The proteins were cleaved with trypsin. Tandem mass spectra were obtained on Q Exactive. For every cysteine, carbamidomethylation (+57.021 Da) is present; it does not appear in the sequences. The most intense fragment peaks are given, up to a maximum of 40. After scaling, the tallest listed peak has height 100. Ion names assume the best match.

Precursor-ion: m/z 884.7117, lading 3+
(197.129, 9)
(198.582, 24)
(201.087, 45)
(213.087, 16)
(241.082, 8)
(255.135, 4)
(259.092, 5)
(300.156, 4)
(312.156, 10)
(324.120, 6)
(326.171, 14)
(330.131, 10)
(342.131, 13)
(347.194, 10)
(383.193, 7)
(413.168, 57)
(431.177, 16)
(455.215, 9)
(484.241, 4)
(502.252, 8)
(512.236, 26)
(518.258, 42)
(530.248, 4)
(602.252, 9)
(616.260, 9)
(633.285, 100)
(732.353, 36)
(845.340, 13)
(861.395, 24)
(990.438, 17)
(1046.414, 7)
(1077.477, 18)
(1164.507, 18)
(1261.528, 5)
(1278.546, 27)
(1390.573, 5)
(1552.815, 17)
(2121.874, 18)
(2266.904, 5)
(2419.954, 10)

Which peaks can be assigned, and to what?
347.19 -> y3+, 518.26 -> y5+, 633.29 -> y6+, 732.35 -> y7+, 861.40 -> y8+, 990.44 -> y9+, 1077.48 -> y10+, 1164.51 -> y11+, 1278.55 -> y12+, 201.09 -> b2+, 330.13 -> b3+, 431.18 -> b4+, 530.25 -> b5+, 616.26 -> y6-NH3+, 1261.53 -> y12-NH3+, 1390.57 -> y13-NH3+, 413.17 -> b4-H2O+, 512.24 -> b5-H2O+, 502.25 -> a5+, 197.13 -> int VP, 241.08 -> int EE-H2O, 259.09 -> int EE, 326.17 -> int PVE, 455.22 -> int PVEE, 602.25 -> int PVEEM(ox)

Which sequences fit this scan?
AEETVPVEEM(ox)NENSSEEVN(deam)GNAEK
Estimated confidence: very high, 98%

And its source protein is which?
Treponemal membrane protein A (tmpA, P29721, Treponema phagedenis), residues 308 to 331; number of other genes with the same peptide: 1.

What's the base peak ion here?
The ion y6+ accounts for m/z 633.285: the last 6 residues (NGNAEK), charge 1+.